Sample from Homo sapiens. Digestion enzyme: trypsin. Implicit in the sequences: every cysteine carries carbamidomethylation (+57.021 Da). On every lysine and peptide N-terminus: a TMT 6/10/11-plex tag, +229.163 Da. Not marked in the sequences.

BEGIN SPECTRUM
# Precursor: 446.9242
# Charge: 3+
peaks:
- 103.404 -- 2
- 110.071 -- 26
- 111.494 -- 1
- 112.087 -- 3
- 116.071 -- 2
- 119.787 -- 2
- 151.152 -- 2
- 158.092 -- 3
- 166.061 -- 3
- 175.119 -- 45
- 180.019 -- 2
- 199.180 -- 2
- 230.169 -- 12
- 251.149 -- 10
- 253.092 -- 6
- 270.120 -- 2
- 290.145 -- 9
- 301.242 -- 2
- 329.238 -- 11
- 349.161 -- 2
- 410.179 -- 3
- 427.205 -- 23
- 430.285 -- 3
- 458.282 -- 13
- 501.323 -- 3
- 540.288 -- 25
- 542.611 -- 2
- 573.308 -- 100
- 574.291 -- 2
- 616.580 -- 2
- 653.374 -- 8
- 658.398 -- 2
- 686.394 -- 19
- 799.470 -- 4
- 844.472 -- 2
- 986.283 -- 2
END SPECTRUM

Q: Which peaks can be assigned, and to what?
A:
immonium H 110.071
immonium R-NH3 112.087
y1-NH3 158.092
y1 175.119
tag ion 230.169
internal LH 251.149
internal HD 253.092
y2 290.145
a1 301.242
b1 329.238
y3-NH3 410.179
y3 427.205
a2 430.285
b2 458.282
y4 540.288
b3 573.308
y5 653.374
a4 658.398
b4 686.394
b5 799.470

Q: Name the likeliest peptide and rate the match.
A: VEN[Deamidated]ILLHDR [0.99]

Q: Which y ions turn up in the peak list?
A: y1, y2, y3, y4 and y5.